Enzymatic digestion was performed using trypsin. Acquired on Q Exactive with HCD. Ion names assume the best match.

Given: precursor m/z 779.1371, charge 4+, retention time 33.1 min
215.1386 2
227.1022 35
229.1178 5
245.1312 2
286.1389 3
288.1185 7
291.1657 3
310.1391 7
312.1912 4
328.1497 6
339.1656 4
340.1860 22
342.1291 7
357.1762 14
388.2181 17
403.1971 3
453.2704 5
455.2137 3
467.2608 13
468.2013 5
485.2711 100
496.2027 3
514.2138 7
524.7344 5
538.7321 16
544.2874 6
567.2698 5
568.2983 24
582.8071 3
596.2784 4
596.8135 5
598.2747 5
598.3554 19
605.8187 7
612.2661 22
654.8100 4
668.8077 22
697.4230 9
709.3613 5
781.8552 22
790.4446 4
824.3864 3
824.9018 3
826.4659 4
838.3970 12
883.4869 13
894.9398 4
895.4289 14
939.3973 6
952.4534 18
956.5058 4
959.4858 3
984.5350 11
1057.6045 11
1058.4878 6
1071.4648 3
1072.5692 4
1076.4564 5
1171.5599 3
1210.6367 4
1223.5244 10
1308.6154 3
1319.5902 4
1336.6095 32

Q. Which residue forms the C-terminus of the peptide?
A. The residue is lysine (K).

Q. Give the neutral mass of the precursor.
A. 3112.519 Da, where the mass equals 4 times (m/z − 1.00728).

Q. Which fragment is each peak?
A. y3 (291.1657); y4 (388.2181); y5 (485.2711); y6 (598.3554); y7 (697.4230); y8 (826.4659); y9 (883.4869); y10 (984.5350); y12 (1210.6367); y12^2+ (605.8187); b4 (468.2013); b5 (567.2698); b8 (939.3973); b9 (1076.4564); b9^2+ (538.7321); b10 (1223.5244); b10^2+ (612.2661); b11 (1336.6095); b11^2+ (668.8077); b13^2+ (781.8552); b14^2+ (838.3970); b15^2+ (894.9398); b16^2+ (952.4534); y5-H2O (467.2608); y12-H2O^2+ (596.8135); b6-H2O^2+ (339.1656); b11-NH3 (1319.5902); a11 (1308.6154); internal PE (227.1022); internal ID (229.1178); internal GEV (286.1389); internal ETG (288.1185); internal PET-H2O (310.1391); internal PET (328.1497); internal IPE (340.1860); internal DPE (342.1291); internal VQE (357.1762); internal IPEI (453.2704); internal IDPE (455.2137); internal PETGE (514.2138); internal PEIID (568.2983)

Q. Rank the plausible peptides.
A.
- C(+57.02)GLHVQEDHFIPEIIDPETGEVLPPGSK	0.99